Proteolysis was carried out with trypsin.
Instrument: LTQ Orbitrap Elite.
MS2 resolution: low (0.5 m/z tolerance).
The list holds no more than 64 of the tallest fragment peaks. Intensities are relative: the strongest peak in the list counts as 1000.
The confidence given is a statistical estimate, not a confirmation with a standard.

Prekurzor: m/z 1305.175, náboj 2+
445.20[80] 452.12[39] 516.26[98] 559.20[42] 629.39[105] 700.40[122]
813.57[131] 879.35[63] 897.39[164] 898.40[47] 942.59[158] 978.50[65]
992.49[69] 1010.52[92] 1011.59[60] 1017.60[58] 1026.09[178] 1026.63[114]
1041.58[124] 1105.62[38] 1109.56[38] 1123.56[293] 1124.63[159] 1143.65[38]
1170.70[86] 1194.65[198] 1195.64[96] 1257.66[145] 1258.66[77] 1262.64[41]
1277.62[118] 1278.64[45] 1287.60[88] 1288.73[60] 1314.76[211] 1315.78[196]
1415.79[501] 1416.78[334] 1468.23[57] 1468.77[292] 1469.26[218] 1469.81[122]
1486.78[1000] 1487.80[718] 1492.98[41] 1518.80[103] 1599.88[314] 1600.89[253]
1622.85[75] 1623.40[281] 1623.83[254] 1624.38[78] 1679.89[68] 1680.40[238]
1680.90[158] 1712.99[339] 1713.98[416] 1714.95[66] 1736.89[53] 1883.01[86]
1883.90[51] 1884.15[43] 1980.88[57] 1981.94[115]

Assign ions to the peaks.
- 445.20: y4
- 516.26: y5 +A
- 629.39: y6 +L
- 700.40: y7 +A
- 813.57: y8 +L
- 942.59: y9 +E
- 1041.58: y10 +V
- 1170.70: y11 +E
- 1257.66: y12 +S
- 1314.76: y13 +G
- 1415.79: y14 +T
- 1486.78: y15 +A
- 1599.88: y16 +I
- 1712.99: y17 +L
- 1883.01: y19 +GI
- 1026.09: y21^2 +PA
- 559.20: b6
- 897.39: b10
- 1010.52: b11 +L
- 1123.56: b12 +I
- 1194.65: b13 +A
- 1980.88: b21
- 1468.77: y15-H2O
- 879.35: b10-H2O
- 992.49: b11-H2O
- 1105.62: b12-H2O
- 1277.62: b14-H2O
- 898.40: b10+i
- 1011.59: b11+i
- 1124.63: b12+i
- 1195.64: b13+i
- 1258.66: y12+i
- 1278.64: b14-H2O+i
- 1315.78: y13+i
- 1416.78: y14+i
- 1487.80: y15+i
- 1600.89: y16+i
- 1713.98: y17+i
- 1883.90: y19+i

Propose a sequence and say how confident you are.
* DAEGGEPAGILIATGSEVELALAAQAR | almost certain, 99%

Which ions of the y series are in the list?
y4, y5, y6, y7, y8, y9, y10, y11, y12, y13, y14, y15, y16, y17, y19 and y21.

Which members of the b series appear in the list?
b6, b10, b11, b12, b13 and b21.

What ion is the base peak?
The ion y15 gives the peak at m/z 1486.78; it corresponds to the last 15 residues (ATGSEVELALAAQAR), charge 1+.